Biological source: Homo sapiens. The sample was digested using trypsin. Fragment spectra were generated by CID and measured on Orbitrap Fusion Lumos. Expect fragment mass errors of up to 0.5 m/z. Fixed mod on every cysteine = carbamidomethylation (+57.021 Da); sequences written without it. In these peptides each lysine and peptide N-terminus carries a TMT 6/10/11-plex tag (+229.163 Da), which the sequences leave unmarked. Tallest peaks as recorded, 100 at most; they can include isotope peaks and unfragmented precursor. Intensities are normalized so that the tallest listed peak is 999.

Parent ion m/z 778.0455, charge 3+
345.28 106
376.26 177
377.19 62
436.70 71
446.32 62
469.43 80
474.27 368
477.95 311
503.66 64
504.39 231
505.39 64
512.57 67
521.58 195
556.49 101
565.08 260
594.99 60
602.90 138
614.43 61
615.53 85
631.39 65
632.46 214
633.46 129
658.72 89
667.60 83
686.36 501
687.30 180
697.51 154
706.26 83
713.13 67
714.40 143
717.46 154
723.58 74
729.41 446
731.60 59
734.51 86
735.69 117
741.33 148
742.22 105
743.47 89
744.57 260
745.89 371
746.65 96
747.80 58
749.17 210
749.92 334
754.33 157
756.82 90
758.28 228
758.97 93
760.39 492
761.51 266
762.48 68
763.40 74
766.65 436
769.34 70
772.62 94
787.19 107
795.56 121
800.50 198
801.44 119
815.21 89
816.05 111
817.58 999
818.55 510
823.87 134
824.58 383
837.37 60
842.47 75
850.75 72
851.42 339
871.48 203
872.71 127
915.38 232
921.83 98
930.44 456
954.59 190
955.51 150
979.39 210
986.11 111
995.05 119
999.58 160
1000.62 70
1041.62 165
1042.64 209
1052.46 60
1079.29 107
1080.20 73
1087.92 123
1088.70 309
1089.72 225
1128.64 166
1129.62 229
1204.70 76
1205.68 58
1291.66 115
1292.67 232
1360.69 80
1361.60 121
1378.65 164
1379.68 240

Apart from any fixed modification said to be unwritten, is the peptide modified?
No, none to report.

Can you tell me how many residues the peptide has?
The peptide is 16 residues long.

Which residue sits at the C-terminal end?
Lysine, K.

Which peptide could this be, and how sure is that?
  DEPDNAQEYSHGQQQK (prob. 99%)

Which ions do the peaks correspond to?
- y1, 376.26
- y2, 504.39
- y3, 632.46
- y4, 760.39
- y5, 817.58
- y6, 954.59
- y6^2, 477.95
- y7, 1041.62
- y8, 1204.70
- y8^2, 602.90
- y9^2, 667.60
- y10^2, 731.60
- y11^2, 766.65
- y12^2, 823.87
- y14^2, 930.44
- b1, 345.28
- b2, 474.27
- b4, 686.36
- b6, 871.48
- b7, 999.58
- b8, 1128.64
- b8^2, 565.08
- b9, 1291.66
- b10, 1378.65
- b12^2, 787.19
- y3-H2O, 614.43
- a2, 446.32
- y5-NH3 or b5, 800.50
- y1 M+1, 377.19
- y2 M+1, 505.39
- b4 M+1, 687.30
- y4 M+1, 761.51
- y5 M+1, 818.55
- b7 M+1, 1000.62
- y8 M+1, 1205.68

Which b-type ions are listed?
b1, b2, b4, b6, b7, b8, b9, b10 and b12.

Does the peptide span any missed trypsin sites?
No missed cleavages.

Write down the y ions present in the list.
y1, y2, y3, y4, y5, y6, y7, y8, y9, y10, y11, y12 and y14.

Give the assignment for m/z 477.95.
Peak m/z 477.95 -> y6^2: the last 6 residues (HGQQQK), charge 2+.